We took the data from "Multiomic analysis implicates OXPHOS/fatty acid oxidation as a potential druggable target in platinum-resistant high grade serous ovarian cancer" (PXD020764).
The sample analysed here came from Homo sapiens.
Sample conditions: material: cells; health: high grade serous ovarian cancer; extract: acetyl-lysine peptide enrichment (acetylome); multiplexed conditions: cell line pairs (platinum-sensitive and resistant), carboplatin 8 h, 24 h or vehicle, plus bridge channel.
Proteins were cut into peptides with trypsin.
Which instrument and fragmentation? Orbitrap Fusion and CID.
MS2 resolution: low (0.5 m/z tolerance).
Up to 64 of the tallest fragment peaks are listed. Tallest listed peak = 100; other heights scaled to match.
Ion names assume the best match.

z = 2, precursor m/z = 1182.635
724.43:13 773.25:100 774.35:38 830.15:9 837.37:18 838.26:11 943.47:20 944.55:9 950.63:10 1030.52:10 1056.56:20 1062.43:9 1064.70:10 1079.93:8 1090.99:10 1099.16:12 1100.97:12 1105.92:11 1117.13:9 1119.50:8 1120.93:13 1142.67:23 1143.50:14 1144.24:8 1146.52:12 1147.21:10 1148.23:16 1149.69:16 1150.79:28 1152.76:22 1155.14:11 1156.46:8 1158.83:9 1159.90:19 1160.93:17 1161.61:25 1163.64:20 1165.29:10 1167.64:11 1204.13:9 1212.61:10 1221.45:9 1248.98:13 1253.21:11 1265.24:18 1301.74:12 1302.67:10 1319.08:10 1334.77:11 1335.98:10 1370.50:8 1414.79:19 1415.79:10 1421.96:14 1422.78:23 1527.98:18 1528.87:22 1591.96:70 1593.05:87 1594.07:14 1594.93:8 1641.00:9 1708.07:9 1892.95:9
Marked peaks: b5 773.25; y15 1591.96; b5 isotope 774.35; b7 943.47; b12 1414.79; y7 837.37; b13 1527.98; y13 1421.96; y6 724.43; b11 1301.74; y7 isotope 838.26; y12 1334.77; b12 isotope 1415.79; b11 isotope 1302.67; y8 950.63; b8 1030.52; b14 1641.00; b7 isotope 944.55
Peptide: [+229.1629]-DQANDGLSSALLILYLDSAR
Certainty: 90%
Close rivals: -
Calculated monoisotopic mass: 2363.2535 Da
Intensity explained: 37%
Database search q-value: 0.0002
Taxon: Homo sapiens
Precursor neutral mass: 2363.255 Da